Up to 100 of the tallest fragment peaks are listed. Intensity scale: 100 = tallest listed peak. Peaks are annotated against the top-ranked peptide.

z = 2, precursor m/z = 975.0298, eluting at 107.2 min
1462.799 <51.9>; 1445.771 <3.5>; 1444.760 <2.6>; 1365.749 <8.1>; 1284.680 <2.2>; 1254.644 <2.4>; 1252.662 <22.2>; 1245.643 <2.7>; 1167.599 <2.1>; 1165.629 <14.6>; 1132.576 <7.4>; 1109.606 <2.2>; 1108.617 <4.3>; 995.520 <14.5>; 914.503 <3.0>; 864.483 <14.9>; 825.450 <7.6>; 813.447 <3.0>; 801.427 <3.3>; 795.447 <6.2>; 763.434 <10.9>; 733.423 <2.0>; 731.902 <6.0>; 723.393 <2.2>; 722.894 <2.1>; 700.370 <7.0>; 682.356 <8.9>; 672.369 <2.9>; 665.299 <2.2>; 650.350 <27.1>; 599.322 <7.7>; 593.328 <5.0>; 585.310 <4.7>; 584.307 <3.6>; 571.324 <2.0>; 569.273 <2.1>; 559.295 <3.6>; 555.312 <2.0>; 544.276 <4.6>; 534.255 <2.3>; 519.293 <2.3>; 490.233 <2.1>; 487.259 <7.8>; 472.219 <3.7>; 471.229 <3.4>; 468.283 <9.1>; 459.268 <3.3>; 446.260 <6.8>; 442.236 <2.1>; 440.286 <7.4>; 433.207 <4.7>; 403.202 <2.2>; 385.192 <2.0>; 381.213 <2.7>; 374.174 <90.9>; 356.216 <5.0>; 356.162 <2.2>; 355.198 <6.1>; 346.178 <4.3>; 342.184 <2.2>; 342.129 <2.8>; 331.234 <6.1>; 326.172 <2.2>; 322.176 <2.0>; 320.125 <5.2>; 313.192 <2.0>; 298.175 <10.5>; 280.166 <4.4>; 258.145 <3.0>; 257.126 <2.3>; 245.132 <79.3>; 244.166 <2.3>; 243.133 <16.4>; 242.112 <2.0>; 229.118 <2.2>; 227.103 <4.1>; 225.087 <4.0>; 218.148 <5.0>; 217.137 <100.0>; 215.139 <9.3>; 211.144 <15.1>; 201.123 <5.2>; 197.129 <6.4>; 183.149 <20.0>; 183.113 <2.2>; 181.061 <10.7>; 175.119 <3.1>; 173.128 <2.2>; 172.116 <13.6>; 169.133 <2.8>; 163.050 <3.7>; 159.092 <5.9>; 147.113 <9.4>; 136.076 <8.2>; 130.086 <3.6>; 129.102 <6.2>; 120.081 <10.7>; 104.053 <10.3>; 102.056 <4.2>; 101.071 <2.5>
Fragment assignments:
ion	m/z
a2+	217.137
b3+	374.174
b2+	245.132
y14+	1462.799
y6+	650.350
y12+	1252.662
int LP-CO	183.149
int IE	243.133
int LP	211.144
y8+	864.483
y11+	1165.629
y9+	995.520
y7+	763.434
immonium F	120.081
int PLS	298.175
immonium M	104.053
y1+	147.113
int TI	215.139
int PLSGL	468.283
y13+	1365.749
b4+	487.259
int PLSGLM	599.322
y4+	446.260
int TI-H2O	197.129
y1-H2O+	129.102
y3+	331.234
int PLSG	355.198
y14++	731.902
int GFD	320.125
y2-NH3+	201.123
y2+	218.148
y5+	593.328
int IEL	356.216
int IGFD	433.207
int PLS-H2O	280.166
a3+	346.178
y10+	1108.617
immonium E	102.056
b5+	584.307
y1-NH3+	130.086
y14-NH3+	1445.771
int LSG	258.145
y14-NH3++	723.393
int DI	229.118
int GLMT	403.202
b3-H2O+	356.162
y14-H2O++	722.894
Leading candidate: MIELPLSGLMTIGFDIAK, probability 99%
Elemental formula: C89H149N19O25S2
Monoisotopic mass: 1948.0413 Da
Cleavages seen: 16 of 17
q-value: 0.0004
Protein's organism: Drosophila melanogaster
Observed mass: 1948.045 Da
Peptide ends: one end was not made by the enzyme

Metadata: The biological material was derived from Drosophila melanogaster. Protease for the digest: trypsin. How were the spectra acquired? On Q Exactive, using HCD.